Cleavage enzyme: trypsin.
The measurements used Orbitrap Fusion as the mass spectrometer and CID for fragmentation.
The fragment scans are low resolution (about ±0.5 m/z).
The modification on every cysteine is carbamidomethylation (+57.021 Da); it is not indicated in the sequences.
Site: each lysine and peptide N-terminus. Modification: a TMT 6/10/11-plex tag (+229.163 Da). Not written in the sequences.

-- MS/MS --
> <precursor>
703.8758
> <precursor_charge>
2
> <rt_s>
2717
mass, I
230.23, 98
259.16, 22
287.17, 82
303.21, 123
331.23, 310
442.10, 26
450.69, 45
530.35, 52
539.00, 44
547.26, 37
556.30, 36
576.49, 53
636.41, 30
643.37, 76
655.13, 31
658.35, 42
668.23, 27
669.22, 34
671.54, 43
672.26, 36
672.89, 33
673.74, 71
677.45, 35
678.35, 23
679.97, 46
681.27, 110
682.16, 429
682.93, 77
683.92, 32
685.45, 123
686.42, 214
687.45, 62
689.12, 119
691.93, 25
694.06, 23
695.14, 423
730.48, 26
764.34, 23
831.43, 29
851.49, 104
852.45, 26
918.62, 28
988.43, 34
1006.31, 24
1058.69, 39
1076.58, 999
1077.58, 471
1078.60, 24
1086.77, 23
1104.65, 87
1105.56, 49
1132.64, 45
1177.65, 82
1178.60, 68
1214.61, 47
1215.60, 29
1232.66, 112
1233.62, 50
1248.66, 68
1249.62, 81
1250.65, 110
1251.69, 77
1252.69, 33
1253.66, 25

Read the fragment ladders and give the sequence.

Converting the precursor at m/z 703.8758 (2+) to neutral mass gives 1405.737 Da.

y series, C-terminal end first, starting from the mass of water plus a proton (19.018):
y? 677.45: +658.43 = residues left unassigned
y? 764.34: +86.89 = S
y? 851.49: +87.15 = S
y? 1076.58: +225.09 = a gap that may be P + Q (this step gives no order)
From the final y ion to the full peptide (MH+): 330.16 = T with the terminal +229.16

b fragments, read from the N-terminus, starting with one proton (1.007):
b1 331.23: +330.22 = T with the terminal +229.16
b3 556.30: +225.07 = a gap that may be P + Q (this step gives no order)
b4 643.37: +87.07 = S
b5 730.48: +87.11 = S
b6 831.43: +100.95 = T
b7 918.62: +87.19 = S
b? 1104.65: +186.03 = a gap that may be W, or A + D, or E + G, or S + V (this step gives no order)
b? 1232.66: +128.01 = Q
End of the b ladder to MH+ - H2O: 156.07 = R

Combined: T[225.07 Da]SSTS[186.03 Da]QR. These steps give only the mass of each gap.

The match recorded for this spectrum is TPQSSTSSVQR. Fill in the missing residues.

PQ accounts for the 225.07 gap (calc. 225.111).
SV accounts for the 186.03 gap (calc. 186.100).
Total: 1405.736 Da calculated, 1405.737 Da from the precursor.

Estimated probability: 99%
Peaks accounted for:
y2 or a1: 303.21
b1: 331.23
y10^2: 539.00
b3: 556.30
b4: 643.37
y6: 677.45
prec-H2O^2: 695.14
b5: 730.48
y7: 764.34
b6: 831.43
y8: 851.49
y8 isotope: 852.45
b7: 918.62
b8-NH3: 988.43
y10: 1076.58
y10 isotope: 1077.58
b9: 1104.65
b9 isotope: 1105.56
b10-H2O: 1214.61
b10: 1232.66
b10 isotope: 1233.62